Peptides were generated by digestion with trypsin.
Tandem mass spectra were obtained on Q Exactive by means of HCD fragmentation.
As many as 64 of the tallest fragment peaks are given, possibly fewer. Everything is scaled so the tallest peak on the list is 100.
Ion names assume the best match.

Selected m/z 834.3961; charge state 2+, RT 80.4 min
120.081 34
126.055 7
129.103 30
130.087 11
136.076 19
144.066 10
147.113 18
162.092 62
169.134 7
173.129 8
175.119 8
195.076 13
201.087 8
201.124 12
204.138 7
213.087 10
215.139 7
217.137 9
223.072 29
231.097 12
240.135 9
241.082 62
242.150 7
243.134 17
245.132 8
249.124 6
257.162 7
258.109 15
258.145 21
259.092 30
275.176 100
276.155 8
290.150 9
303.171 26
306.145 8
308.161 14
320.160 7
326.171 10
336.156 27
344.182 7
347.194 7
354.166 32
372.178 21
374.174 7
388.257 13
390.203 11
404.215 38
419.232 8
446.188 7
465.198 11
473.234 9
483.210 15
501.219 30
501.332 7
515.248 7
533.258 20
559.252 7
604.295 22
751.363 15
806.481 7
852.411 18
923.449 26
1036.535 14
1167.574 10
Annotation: immonium F (120.081); y1-H2O (129.103); y1-NH3 (130.087); a1 (144.066); y1 (147.113); SL-CO internal (173.129); AE internal (201.087); SL internal (201.124); LE-CO internal (215.139); ML-CO internal (217.137); a2 (231.097); b2-H2O (241.082); LE internal (243.134); ML internal (245.132); TF internal (249.124); AEG internal (258.109); y2-H2O (258.145); b2 (259.092); y2 (276.155); ATF internal (320.160); a3 (344.182); y3 (347.194); b3-H2O (354.166); b3 (372.178); LEM internal (374.174); y4 (404.215); b4-H2O (483.210); b4 (501.219); y5-H2O (515.248); y5 (533.258); y6 (604.295); y7 (751.363); y8 (852.411); y9 (923.449); y10 (1036.535); y11 (1167.574)
Putative peptide: (ac)-ESLEMLATFAEGAEK 85%
Monoisotopic mass: 1666.7760 Da | Matched intensity: 57% | Bond coverage: 13 of 14 | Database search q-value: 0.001 | Order not fixed by the main ion series: E1-S2